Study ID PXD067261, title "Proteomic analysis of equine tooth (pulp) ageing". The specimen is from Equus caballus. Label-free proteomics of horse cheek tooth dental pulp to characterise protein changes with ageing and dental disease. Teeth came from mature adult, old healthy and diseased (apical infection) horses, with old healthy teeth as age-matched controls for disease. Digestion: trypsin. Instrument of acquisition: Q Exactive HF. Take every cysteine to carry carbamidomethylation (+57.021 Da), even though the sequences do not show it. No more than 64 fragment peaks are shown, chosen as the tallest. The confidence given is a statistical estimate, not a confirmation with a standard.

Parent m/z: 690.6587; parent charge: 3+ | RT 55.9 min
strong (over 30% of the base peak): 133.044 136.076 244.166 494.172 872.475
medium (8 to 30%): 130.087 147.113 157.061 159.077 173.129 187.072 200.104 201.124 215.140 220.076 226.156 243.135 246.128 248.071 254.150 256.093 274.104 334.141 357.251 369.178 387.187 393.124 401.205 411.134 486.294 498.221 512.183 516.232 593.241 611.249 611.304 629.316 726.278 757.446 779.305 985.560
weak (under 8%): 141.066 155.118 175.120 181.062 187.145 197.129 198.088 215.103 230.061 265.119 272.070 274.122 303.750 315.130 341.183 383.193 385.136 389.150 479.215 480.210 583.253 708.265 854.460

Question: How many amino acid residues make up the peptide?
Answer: A total of 18 residues.

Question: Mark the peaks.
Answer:
ion	m/z
y1	147.11
y2	244.17
y3	357.25
y4	486.29
y7	757.45
y8	872.48
y9	985.56
b2	248.07
b3	411.13
b4	512.18
b5	611.25
b6	726.28
y1-NH3	130.09
y2-H2O	226.16
y8-H2O	854.46
b2-H2O	230.06
b3-H2O	393.12
b4-H2O	494.17
b5-H2O	593.24
b6-H2O	708.27
b7-H2O	779.31
a1	133.04
a2	220.08
a5	583.25
GT-H2O internal	141.07
GT internal	159.08
TV-CO internal	173.13
DA internal	187.07
TI-CO internal	187.15
TI-H2O internal	197.13
AQ internal	200.10
TV internal	201.12
VD internal	215.10
TI internal	215.14
IE internal	243.14
CI-CO internal	246.13
DGT-H2O internal	256.09
YT internal	265.12
DGT internal	274.10
CI internal	274.12
DAQ internal	315.13
TVDA internal	387.19
CID internal	389.15
GTIE internal	401.21
YTVD internal	479.22
Imm-Y	136.08

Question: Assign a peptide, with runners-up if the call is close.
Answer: CSYTVDAQCIDGTIEIPK
Match probability: 0.99
Not ruled out: -

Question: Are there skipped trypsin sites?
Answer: Count: 0.

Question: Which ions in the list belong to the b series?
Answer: b2, b3, b4, b5 and b6.

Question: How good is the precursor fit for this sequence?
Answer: Error +4.7 ppm vs. calculated m/z 690.6555.

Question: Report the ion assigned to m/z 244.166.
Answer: At m/z 244.166: y2, corresponding to the last 2 residues (PK), charge 1+.